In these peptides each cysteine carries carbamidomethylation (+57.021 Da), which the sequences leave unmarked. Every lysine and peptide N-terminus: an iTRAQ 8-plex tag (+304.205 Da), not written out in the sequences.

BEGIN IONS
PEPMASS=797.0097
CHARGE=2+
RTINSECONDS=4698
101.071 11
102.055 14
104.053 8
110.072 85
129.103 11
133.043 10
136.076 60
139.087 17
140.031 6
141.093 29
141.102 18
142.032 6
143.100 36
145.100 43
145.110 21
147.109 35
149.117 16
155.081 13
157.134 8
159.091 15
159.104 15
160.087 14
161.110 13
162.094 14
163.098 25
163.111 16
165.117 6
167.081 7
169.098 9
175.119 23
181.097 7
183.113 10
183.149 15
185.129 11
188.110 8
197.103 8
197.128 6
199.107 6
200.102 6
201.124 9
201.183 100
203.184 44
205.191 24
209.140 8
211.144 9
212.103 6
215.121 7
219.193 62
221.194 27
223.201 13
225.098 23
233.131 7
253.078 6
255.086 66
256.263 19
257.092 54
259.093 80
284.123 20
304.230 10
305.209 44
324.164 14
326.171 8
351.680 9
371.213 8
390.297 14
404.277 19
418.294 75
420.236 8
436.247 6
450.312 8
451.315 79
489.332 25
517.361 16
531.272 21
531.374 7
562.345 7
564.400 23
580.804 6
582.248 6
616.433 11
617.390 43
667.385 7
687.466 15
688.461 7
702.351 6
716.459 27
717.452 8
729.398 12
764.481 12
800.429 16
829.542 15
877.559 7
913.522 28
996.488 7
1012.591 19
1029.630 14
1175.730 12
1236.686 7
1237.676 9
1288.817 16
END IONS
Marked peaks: 451.315 is y1 +K, 564.400 is y2 +L, 764.481 is y4 +EA, 877.559 is y5 +L, 1175.730 is y8 +AAR, 418.294 is b1 +L, 489.332 is b2 +A, 716.459 is b4 +AR, 829.542 is b5 +L, 1029.630 is b7 +EA, 1012.591 is b7-NH3, 390.297 is a1, 102.055 is imm E, 305.209 is whole tag
Candidate: LAARLEALK (confidence 90%)
Mods: only the fixed ones | Elemental formula: C58[13C]14H129N19[15N]2O18 | Precursor error: -11.7 ppm | Share of listed intensity explained: 19% | Protein match: Apolipoprotein A-I (APOA1, P02647) | Protein positions: 198-206 | Taxon: Homo sapiens

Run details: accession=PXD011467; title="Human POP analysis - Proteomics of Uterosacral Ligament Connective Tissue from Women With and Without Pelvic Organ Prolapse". Taxonomy: Homo sapiens. Conditions of this sample: material: uterosacral ligament connective tissue. Protease for the digest: trypsin. Acquisition instrument: Q Exactive.